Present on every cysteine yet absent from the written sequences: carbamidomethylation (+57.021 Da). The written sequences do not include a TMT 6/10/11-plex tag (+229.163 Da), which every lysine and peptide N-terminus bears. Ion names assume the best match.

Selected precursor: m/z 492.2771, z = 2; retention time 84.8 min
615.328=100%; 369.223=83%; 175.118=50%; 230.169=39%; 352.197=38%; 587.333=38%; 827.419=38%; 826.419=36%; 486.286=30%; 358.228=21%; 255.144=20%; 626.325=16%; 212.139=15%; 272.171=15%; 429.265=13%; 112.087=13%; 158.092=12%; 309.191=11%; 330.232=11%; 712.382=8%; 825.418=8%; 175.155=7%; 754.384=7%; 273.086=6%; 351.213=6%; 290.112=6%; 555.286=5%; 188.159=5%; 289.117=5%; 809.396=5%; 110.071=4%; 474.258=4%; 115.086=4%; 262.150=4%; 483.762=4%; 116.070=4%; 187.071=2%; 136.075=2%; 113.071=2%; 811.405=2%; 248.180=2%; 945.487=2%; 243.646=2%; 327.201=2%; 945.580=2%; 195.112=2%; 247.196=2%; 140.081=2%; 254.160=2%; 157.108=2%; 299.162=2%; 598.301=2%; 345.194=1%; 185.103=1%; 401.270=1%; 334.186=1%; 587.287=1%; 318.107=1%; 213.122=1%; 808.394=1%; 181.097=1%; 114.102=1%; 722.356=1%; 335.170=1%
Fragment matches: y1 175.12, y2 272.17, y3 369.22, y5 555.29, y6 626.33, b1 358.23, b2 429.27, b3 486.29, b4 615.33, b5 712.38, y1-H2O 157.11, y1-NH3 158.09, y2-H2O 254.16, y2-NH3 255.14, y3-H2O 351.21, y3-NH3 352.20, b4-NH3 598.30, a1 330.23, a2 401.27, a4 587.33, parent-NH3 2+ 483.76, internal GE 187.07, internal PP 195.11, immonium R-NH3 112.09, whole tag 230.17
Best match: QAGEPPR
Confidence: secure, 99%
Calculated monoisotopic mass: 982.5399 Da
Matched intensity: 72%
Cleavages seen: 6 of 6
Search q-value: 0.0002
Species: Chlamydomonas reinhardtii

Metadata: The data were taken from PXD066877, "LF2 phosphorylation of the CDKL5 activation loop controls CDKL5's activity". Biological source: Chlamydomonas reinhardtii. Experimental condition: method: TMT 6-plex, Q Exactive Plus. Digestion of the proteins employed trypsin. The technique used to fragment the peptides was HCD.